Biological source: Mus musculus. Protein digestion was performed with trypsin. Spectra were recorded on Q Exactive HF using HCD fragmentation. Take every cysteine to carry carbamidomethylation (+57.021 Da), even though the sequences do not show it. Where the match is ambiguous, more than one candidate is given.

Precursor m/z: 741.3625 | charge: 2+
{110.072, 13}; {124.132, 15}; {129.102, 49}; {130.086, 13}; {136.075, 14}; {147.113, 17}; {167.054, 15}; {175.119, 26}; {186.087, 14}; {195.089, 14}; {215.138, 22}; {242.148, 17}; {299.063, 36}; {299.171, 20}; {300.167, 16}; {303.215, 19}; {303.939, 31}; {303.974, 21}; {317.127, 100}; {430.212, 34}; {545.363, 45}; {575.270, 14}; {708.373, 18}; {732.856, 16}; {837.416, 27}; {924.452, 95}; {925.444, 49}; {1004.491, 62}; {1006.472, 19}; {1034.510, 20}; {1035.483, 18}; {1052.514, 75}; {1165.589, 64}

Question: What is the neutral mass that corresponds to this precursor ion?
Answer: By the relation M = (m/z − 1.00728) × 2, M is 1480.710 Da.

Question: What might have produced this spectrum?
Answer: MGQLQSENQYRK 0.99

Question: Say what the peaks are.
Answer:
129.10	y1-H2O
130.09	y1-NH3
136.08	imm Y
147.11	y1
186.09	int GQ
242.15	int QL
299.17	int GQL
303.22	y2
317.13	b3
430.21	b4
708.37	y5
732.86	parent-NH3++
837.42	y6
924.45	y7
1034.51	y8-H2O
1035.48	y8-NH3
1052.51	y8
1165.59	y9

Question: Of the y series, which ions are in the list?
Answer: y1, y2, y5, y6, y7, y8 and y9.

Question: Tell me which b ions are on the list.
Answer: b3 and b4.